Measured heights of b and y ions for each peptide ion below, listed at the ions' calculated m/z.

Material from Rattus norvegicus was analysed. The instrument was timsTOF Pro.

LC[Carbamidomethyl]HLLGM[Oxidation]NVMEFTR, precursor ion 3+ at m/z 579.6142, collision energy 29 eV
[411.181,66] b3
[421.207,26] b7^2+
[423.235,83] y3
[448.718,88] y7^2+
[524.265,42] b4
[552.278,100] y4
[637.349,32] b5
[683.318,56] y5
[896.429,51] y7
[955.449,27] b8
[1054.517,45] b9

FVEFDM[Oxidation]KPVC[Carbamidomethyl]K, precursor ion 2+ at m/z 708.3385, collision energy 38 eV
[307.143,21] y2
[376.187,44] b3
[503.265,100] y4
[638.282,52] b5
[778.395,47] y6
[785.317,18] b6
[893.422,15] y7
[1040.490,93] y8
[1169.533,17] y9

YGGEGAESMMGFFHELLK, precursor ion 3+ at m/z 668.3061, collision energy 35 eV
[278.114,57] b3
[393.729,67] y6^2+
[467.263,17] y7^2+
[535.215,22] b6
[561.294,43] y9^2+
[626.815,23] y10^2+
[639.382,34] y5
[664.257,45] b7
[670.331,66] y11^2+
[734.852,33] y12^2+
[751.289,40] b8
[751.297,50] b14^2+
[770.370,40] y13^2+
[786.451,67] y6
[798.881,48] y14^2+
[863.402,32] y15^2+
[891.913,100] y16^2+
[920.424,75] y17^2+
[933.519,28] y7
[990.541,62] y8
[1121.581,11] y9
[1252.622,17] y10
[1339.654,20] y11
[1468.696,31] y12

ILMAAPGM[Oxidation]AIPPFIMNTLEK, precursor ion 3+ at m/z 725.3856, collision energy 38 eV
[429.253,15] b4
[490.287,8] y4
[500.290,17] b5
[595.318,100] y10^2+
[597.343,13] b6
[654.364,27] b7
[687.378,5] y12^2+
[735.371,14] y6
[801.400,5] b8
[848.455,11] y7
[995.523,13] y8
[1092.576,17] y9
[1189.629,6] y10

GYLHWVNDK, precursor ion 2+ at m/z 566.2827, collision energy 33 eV
[221.092,38] b2
[376.183,40] y3
[471.235,100] b4
[475.251,45] y4
[657.314,29] b5
[661.330,38] y5
[756.383,47] b6
[798.389,27] y6
[870.426,34] b7
[911.473,71] y7
[985.453,35] b8

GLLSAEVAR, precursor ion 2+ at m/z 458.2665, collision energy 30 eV
[284.197,7] b3
[345.224,6] y3
[371.229,3] b4
[474.267,9] y4
[545.304,26] y5
[571.309,9] b6
[632.336,100] y6
[745.420,31] y7

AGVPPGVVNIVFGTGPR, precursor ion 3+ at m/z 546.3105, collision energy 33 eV
[325.187,21] b4
[329.193,7] y3
[430.241,18] y4
[487.262,27] y5
[578.330,22] b7
[634.331,100] y6
[656.872,18] y13^2+
[677.398,34] b8
[705.399,21] y14^2+
[733.399,53] y7
[904.525,12] b10
[1003.594,10] b11
[1059.595,14] y10
[1215.684,10] y12

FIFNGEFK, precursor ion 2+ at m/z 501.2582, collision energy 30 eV
[294.181,92] y2
[480.245,97] y4
[594.288,50] y5
[741.357,97] y6
[854.441,100] y7

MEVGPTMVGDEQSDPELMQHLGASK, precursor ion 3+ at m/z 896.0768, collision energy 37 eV
[261.090,97] b2
[305.182,39] y3
[360.159,31] b3
[417.180,34] b4
[475.287,29] y5
[615.281,22] b6
[746.321,30] b7
[835.396,49] y15^2+
[892.910,38] y16^2+
[902.411,51] b9
[921.420,34] y17^2+
[970.955,35] y18^2+
[1036.475,70] y19^2+
[1086.999,43] y20^2+
[1135.525,99] y21^2+
[1164.036,100] y22^2+
[1213.570,40] y23^2+
[1227.043,28] b23^2+
[1278.091,43] y24^2+
[1669.785,14] y15

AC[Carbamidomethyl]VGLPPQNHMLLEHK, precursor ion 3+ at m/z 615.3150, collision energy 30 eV
[232.075,26] b2
[284.172,50] y2
[331.143,17] b3
[413.214,17] y3
[501.249,28] b5
[623.822,28] y10^2+
[639.382,3] y5
[672.348,100] y11^2+
[728.890,22] y12^2+
[757.401,39] y13^2+
[806.935,22] y14^2+
[1021.525,18] y8